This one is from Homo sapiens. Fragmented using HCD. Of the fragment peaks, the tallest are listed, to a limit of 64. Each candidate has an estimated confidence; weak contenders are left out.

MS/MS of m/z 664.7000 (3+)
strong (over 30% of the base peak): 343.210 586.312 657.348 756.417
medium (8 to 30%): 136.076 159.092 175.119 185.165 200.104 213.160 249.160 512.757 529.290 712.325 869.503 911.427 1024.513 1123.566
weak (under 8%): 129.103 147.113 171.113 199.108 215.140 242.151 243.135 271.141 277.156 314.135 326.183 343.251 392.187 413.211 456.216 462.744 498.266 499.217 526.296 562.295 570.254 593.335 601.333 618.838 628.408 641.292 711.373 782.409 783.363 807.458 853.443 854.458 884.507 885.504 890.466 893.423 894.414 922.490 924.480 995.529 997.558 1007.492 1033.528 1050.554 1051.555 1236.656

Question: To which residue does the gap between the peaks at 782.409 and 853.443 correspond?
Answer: The match is alanine (A): gap 71.034, residue mass 71.037.

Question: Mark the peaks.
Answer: y1 (175.119) | y3 (343.210) | y4 (529.290) | y5 (586.312) | y6 (657.348) | y7 (756.417) | y8 (869.503) | y9 (997.558) | y18^2 (890.466) | b2 (213.160) | b7 (711.373) | b8 (782.409) | b9 (853.443) | b10 (924.480) | b13 (1236.656) | y3-17 (326.183) | a2 (185.165) | internal VA (171.113) | internal PT (199.108) | internal QA (200.104) | internal QL (242.151) | internal QAA (271.141) | internal PTD (314.135) | internal PTDGQ (499.217) | internal PTDGQA (570.254) | imm. W (159.092)

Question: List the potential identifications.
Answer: VLPTDGQAAAAQLVAGWPAR
Confidence: high
Lower-ranked matches: none close

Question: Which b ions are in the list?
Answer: b2, b7, b8, b9, b10 and b13.